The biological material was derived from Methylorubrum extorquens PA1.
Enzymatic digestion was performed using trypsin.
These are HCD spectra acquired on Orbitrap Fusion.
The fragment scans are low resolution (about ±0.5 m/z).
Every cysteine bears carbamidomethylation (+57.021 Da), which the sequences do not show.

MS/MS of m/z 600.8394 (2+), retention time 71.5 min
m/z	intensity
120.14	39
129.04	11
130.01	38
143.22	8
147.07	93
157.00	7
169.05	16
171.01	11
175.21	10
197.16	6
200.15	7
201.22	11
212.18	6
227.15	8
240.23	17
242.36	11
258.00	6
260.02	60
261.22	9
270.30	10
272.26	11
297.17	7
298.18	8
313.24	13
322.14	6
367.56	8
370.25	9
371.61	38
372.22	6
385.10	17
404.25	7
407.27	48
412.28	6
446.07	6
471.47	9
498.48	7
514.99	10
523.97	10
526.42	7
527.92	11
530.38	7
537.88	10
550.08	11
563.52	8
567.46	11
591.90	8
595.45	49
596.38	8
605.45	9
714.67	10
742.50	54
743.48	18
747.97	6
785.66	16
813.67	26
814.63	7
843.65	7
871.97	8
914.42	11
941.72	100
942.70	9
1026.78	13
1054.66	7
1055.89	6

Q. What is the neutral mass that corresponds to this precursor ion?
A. It comes to 1199.664 Da, via (m/z − 1.00728) × 2.

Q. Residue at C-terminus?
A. The residue is glutamine (Q).

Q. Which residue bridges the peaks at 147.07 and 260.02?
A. Subtraction gives 112.95, which matches the residue mass of leucine or isoleucine (L/I) (113.08).

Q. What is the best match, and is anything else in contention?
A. RLDPLFAQIQ (99%)

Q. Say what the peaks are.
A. 120.14 (Imm-F), 129.04 (a1 or y1-H2O), 147.07 (y1), 242.36 (a2), 260.02 (y2), 270.30 (b2), 370.25 (y3-H2O), 385.10 (b3), 407.27 (b7++), 471.47 (b8++), 527.92 (b9++), 567.46 (a5), 591.90 (precursor-H2O++), 595.45 (b5), 596.38 (b5 isotope), 742.50 (b6), 743.48 (b6 isotope), 813.67 (b7), 814.63 (b7 isotope), 941.72 (b8), 942.70 (b8 isotope), 1054.66 (b9)

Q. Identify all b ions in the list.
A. b2, b3, b5, b6, b7, b8 and b9.

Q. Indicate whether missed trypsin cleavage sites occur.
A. 1 skipped, after R1.